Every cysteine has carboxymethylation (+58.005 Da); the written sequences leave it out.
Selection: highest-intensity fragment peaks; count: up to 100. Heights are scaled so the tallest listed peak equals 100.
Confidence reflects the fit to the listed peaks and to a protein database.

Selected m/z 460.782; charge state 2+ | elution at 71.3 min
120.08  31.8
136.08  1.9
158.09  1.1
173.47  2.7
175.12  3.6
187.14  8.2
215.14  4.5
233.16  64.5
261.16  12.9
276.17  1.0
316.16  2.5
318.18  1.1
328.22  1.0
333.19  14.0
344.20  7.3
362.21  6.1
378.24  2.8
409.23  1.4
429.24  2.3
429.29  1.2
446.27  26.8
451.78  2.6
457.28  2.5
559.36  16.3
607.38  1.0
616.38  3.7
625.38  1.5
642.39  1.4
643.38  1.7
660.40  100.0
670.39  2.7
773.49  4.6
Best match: FITILGTR, probability 99%
Intensity explained: 95%
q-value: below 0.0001
Residues whose order the peaks leave open: none
Peak labels:
mz,ion
120.08,imm(F)
158.09,y(1)-NH3
175.12,y(1)
187.14,int(IT-CO)
215.14,int(IT)
233.16,a(2)
261.16,b(2)
276.17,y(2)
316.16,y(3)-NH3
328.22,int(ITI)
333.19,y(3)
344.20,b(3)-H2O
362.21,b(3)
378.24,y(7)-H2O^2
429.24,y(4)-NH3
446.27,y(4)
451.78,precursor-H2O^2
457.28,b(4)-H2O
559.36,y(5)
642.39,y(6)-H2O
643.38,y(6)-NH3
660.40,y(6)
773.49,y(7)

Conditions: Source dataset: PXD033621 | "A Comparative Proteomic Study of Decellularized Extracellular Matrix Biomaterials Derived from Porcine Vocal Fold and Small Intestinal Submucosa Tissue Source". Sample from Sus scrofa. Conditions of this sample: material: vocal fold; treatment: decellularized. Enzyme: trypsin. MS/MS acquired on Orbitrap Fusion.